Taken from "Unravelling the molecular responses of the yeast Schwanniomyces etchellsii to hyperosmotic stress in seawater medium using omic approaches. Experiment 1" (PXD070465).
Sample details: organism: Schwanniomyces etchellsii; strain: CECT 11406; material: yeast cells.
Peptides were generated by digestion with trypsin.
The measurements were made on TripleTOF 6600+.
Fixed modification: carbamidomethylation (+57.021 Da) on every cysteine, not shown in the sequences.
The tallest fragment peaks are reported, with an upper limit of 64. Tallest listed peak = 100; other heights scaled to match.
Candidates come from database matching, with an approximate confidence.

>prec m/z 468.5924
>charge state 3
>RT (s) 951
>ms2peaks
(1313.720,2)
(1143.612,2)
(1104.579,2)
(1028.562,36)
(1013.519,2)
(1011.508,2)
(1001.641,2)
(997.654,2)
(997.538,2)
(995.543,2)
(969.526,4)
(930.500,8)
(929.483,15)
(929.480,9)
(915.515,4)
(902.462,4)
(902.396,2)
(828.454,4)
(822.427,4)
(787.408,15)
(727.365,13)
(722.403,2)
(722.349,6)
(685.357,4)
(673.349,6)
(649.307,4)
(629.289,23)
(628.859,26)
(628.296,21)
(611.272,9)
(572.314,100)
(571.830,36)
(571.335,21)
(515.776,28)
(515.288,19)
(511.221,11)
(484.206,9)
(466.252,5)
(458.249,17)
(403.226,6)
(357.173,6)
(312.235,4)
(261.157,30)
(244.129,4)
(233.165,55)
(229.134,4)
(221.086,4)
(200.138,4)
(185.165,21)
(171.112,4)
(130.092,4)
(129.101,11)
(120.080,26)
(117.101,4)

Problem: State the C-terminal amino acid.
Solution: Residue: arginine (R).

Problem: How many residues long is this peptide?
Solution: Residues: 12.

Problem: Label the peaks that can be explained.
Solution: 120.080 = imm. F; 233.165 = a2; 244.129 = int(DK); 261.157 = b2; 403.226 = y3; 458.249 = y8^2; 515.776 = y9^2; 572.314 = y10^2; 628.859 = y11^2; 787.408 = y7; 902.462 = b8; 915.515 = y8; 1013.519 = y9-NH3; 1143.612 = y10

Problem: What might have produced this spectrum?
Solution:
1. FLIDKNGNVVER (confident, 99%)

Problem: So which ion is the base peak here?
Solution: The ion at m/z 572.314 is y10^2, corresponding to the last 10 residues (IDKNGNVVER), charge 2+.